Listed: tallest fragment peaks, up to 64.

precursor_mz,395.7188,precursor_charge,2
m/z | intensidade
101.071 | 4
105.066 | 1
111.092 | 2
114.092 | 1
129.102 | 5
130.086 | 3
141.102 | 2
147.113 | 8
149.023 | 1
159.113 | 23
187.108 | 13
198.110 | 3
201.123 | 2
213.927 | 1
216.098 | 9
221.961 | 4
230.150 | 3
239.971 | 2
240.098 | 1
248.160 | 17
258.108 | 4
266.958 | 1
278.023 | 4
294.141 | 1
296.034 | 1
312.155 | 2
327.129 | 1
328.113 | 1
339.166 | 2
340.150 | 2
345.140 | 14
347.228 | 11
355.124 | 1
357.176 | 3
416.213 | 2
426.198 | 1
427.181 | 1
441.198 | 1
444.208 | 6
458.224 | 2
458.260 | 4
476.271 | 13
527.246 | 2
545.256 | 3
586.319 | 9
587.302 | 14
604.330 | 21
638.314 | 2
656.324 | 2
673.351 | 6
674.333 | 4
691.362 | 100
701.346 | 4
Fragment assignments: 147.113 is y1 | 248.160 is y2 | 347.228 is y3 | 476.271 is y4 | 604.330 is y5 | 691.362 is y6 | 187.108 is b2 | 444.208 is b4 | 129.102 is y1-H2O | 130.086 is y1-NH3 | 230.150 is y2-H2O | 458.260 is y4-H2O | 586.319 is y5-H2O | 587.302 is y5-NH3 | 673.351 is y6-H2O | 674.333 is y6-NH3 | 426.198 is b4-H2O | 427.181 is b4-NH3 | 159.113 is a2 | 416.213 is a4 | 201.123 is internal-VT | 216.098 is internal-SQ | 240.098 is internal-QE-H2O | 258.108 is internal-QE | 327.129 is internal-SQE-H2O | 339.166 is internal-QEV-H2O | 345.140 is internal-SQE | 357.176 is internal-QEV | 458.224 is internal-QEVT | 101.071 is imm Q
Suggested sequence: VSQEVTK - 99%
Modified residues: none | Bond coverage: 6 of 6 | Species: Synechocystis sp. | Neutral mass: 789.423 Da

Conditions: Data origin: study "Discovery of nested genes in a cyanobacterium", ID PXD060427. The sample is from Synechocystis sp. PCC 6803. Sample conditions: strain: PCC 6803 wild type; material: cells; genotype: wild type carrying rhamnose-inducible FLAG-tagged protein plasmid; medium: CD medium, high-density cultivation; time: 24 h after rhamnose induction; extract: anti-FLAG co-immunoprecipitation eluate. Digestion: trypsin. The experiment used Q Exactive HF as its mass spectrometer. Charge deconvolution was applied to those fragments whose charge was readable.